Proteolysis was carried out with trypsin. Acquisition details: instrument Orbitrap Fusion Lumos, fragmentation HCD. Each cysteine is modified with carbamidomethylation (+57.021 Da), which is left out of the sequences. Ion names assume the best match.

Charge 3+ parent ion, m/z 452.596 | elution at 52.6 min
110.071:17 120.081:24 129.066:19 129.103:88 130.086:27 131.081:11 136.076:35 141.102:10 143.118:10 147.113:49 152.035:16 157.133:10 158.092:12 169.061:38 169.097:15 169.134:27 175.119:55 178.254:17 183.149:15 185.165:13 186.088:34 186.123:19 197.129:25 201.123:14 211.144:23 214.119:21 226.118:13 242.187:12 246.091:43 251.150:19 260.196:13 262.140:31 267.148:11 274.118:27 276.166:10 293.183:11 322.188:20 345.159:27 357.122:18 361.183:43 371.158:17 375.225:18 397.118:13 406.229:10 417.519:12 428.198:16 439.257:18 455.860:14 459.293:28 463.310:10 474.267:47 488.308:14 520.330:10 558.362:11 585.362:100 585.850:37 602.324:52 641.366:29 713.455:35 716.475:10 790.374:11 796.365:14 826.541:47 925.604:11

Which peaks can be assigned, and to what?
129.10 y1-H2O; 130.09 y1-NH3; 147.11 y1; 158.09 a2; 169.06 b2-NH3; 186.09 b2; 262.14 y2; 293.18 y5²⁺; 345.16 internal-MNV; 375.23 y3; 439.26 internal-PLID; 463.31 y8²⁺; 488.31 y4; 520.33 y9²⁺; 585.36 y5; 585.85 y10²⁺; 641.37 y11-NH3²⁺; 713.46 y6; 826.54 y7; 925.60 y8

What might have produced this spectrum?
- GQMNVLKPLIDK: very high, 99%

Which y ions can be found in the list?
y1, y2, y3, y4, y5, y6, y7, y8, y9 and y10.